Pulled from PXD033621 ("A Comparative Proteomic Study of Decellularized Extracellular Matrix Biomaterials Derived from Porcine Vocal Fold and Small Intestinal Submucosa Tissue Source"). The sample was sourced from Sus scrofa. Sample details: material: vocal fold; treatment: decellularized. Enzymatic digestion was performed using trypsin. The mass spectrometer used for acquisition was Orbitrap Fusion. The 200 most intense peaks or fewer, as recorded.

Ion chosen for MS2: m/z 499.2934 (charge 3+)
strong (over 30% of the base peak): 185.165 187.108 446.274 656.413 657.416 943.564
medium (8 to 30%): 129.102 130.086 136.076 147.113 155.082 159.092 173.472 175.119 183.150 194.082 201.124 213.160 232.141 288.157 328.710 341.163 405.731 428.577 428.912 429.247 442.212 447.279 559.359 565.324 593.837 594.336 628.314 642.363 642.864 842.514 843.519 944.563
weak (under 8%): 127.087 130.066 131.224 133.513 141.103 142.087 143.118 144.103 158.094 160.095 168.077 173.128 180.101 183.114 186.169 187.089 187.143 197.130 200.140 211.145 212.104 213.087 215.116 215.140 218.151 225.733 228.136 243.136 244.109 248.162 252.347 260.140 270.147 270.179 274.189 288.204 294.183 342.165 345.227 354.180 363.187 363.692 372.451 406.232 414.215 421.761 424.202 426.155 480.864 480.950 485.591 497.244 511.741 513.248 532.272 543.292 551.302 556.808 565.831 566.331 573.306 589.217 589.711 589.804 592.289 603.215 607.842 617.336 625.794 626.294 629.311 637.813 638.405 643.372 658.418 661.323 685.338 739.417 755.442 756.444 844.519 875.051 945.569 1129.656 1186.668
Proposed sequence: LVPGWTK(cm)PITIGR 0.75
Annotated peaks: 656.413 -> y6+ | 446.274 -> y4+ | 185.165 -> a2+ | 657.416 -> y6+ 13C | 943.564 -> y8+ | 428.577 -> y11+++ | 159.092 -> W immonium | 842.514 -> y7+ | 341.163 -> internal PGW | 175.119 -> y1+ | 642.363 -> y11++ | 628.314 -> internal PGWTK(cm) | 428.912 -> y11+++ 13C | 593.837 -> y10++ | 944.563 -> y8+ 13C | 559.359 -> y5+ | 328.710 -> y6++ | 642.864 -> y11++ 13C | 183.150 -> internal PI-CO | 442.212 -> internal PGWT | 429.247 -> y11+++ 13C2 | 213.160 -> b2+ | 843.519 -> y7+ 13C | 447.279 -> y4+ 13C | 288.157 -> internal TK(cm) | 155.082 -> internal PG | 594.336 -> y10++ 13C | 232.141 -> y2+ | 565.324 -> y9++ | 643.372 -> y11++ 13C2 | 345.227 -> y3+ | 658.418 -> y6+ 13C2 | 421.761 -> y7++ | 244.109 -> internal GW | 215.140 -> internal IT | 186.169 -> a2+ 13C | 945.569 -> y8+ 13C2 | 638.405 -> y6-H2O+ | 844.519 -> y7+ 13C2 | 197.130 -> internal VP | 565.831 -> y9++ 13C | 566.331 -> y9++ 13C2 | 211.145 -> internal PI | 1186.668 -> y10+ | 556.808 -> y9-NH3++ | 342.165 -> internal PGW 13C | 270.147 -> internal TK(cm)-H2O | 215.116 -> y2-NH3+ | 160.095 -> W immonium 13C | 127.087 -> internal PG-CO | 158.094 -> y1-NH3+